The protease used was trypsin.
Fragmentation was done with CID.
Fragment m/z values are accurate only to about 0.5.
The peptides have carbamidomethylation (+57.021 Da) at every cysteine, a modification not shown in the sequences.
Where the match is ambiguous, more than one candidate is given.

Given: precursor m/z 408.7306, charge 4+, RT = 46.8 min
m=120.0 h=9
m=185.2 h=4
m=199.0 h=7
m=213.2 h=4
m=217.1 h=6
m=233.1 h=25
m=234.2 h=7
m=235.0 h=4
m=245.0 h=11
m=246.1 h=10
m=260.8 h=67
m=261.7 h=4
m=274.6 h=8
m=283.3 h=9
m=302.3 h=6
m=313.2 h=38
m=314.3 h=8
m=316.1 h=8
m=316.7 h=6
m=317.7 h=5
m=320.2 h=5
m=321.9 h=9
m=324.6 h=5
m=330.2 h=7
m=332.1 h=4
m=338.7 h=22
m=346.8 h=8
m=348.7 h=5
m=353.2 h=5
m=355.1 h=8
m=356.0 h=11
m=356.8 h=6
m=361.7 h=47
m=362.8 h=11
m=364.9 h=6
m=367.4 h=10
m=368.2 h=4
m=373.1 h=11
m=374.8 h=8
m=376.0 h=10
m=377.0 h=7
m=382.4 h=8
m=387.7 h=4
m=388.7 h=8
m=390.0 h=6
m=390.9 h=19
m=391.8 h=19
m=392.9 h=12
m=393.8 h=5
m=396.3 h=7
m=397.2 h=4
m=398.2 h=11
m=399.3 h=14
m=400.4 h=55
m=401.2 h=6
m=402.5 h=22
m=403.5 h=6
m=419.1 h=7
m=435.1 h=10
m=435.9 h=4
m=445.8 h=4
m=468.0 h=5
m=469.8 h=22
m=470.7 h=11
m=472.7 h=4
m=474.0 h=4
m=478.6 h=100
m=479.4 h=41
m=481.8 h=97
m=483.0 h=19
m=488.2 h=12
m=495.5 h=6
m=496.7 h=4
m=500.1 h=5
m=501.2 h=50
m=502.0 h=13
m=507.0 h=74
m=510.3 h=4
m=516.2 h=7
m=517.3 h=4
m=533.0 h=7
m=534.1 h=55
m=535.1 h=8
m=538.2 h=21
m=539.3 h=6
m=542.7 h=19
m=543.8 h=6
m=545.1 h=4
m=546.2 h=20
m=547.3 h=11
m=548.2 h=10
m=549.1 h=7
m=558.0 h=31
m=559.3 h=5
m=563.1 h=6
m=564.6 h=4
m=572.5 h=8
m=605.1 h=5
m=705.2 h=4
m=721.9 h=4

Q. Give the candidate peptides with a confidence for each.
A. {"LAHLLQFSPHLEAR": "99%"}

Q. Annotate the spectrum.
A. 120.0 immonium F, 185.2 b2, 313.2 y5++, 338.7 b6++, 435.1 b4, 435.9 b4 13C, 478.6 y8++, 488.2 y4, 507.0 y13+++, 542.7 y9++